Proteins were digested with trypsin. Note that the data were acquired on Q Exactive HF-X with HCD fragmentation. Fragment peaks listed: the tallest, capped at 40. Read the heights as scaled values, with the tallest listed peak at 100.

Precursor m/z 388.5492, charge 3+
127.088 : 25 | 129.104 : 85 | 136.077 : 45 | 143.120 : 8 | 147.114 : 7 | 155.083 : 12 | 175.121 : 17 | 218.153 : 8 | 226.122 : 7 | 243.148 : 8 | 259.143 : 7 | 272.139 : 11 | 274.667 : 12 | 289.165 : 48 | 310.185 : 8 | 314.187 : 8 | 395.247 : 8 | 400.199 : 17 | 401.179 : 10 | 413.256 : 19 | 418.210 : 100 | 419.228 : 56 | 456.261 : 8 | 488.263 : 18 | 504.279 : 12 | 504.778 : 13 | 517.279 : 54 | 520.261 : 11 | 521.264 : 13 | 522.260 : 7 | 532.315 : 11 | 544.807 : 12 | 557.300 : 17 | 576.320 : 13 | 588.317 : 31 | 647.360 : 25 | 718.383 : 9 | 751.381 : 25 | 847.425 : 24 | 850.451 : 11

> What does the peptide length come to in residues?
A total of 10 residues.

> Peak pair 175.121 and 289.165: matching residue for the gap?
The match is asparagine (N): gap 114.044, residue mass 114.043.

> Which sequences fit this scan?
ANKVYAVENR (99%)

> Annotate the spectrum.
y1 (175.121); y2 (289.165); y3 (418.210); y4 (517.279); y4²⁺ (259.143); y5 (588.317); y6 (751.381); y7 (850.451); b3 (314.187); b4 (413.256); b5 (576.320); b6 (647.360); y2-NH3 (272.139); y3-H2O (400.199); y3-NH3 (401.179); b4-H2O (395.247); NK internal (243.148); immonium Y (136.077)

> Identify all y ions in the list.
y1, y2, y3, y4, y5, y6 and y7.

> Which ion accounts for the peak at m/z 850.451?
The peak at m/z 850.451 belongs to y7, i.e. the last 7 residues (VYAVENR), charge 1+.

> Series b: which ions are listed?
b3, b4, b5 and b6.